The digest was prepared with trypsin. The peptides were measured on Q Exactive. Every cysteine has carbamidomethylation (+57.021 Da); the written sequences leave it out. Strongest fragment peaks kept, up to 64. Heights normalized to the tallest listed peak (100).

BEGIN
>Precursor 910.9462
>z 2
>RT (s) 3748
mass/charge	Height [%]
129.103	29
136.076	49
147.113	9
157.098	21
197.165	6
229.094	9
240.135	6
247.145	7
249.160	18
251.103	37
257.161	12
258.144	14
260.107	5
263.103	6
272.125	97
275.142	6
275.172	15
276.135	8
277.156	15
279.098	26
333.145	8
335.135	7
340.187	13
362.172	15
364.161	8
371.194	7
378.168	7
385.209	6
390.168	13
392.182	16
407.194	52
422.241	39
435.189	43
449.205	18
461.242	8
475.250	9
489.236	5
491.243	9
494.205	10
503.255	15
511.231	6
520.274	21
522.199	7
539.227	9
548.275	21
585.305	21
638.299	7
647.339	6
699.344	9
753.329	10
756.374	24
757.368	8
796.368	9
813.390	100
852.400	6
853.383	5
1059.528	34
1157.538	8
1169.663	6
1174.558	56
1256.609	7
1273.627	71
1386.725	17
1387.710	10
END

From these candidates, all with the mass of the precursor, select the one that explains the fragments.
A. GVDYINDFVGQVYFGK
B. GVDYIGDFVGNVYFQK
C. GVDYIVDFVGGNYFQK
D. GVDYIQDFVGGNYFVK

Choose C, GVDYIVDFVGGNYFQK. The number of matched b and y ions is 7 for A, 10 for B, 15 for C and 7 for D.

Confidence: 99%
Annotated peaks: a2 at 129.103, imm. Y at 136.076, y1 at 147.113, b2 at 157.098, int(GGN) at 229.094, int(FV) at 247.145, int(YI-28) at 249.160, int(DY-28) at 251.103, y2-18 at 257.161, y2-17 at 258.144, int(DF) at 263.103, b3 at 272.125, y2 at 275.172, int(FQ) at 276.135, int(YI) at 277.156, int(DY) at 279.098, int(GNY) at 335.135, int(VDF) at 362.172, int(VDY) at 378.168, int(DYI) at 392.182, a4 at 407.194, y3 at 422.241, b4 at 435.189, int(VDFV) at 461.242, a5 at 520.274, b5 at 548.275, y4 at 585.305, b6 at 647.339, y5 at 699.344, y6 at 756.374, y7-17 at 796.368, y7 at 813.390, y9 at 1059.528, y10-17 at 1157.538, y10 at 1174.558, y11 at 1273.627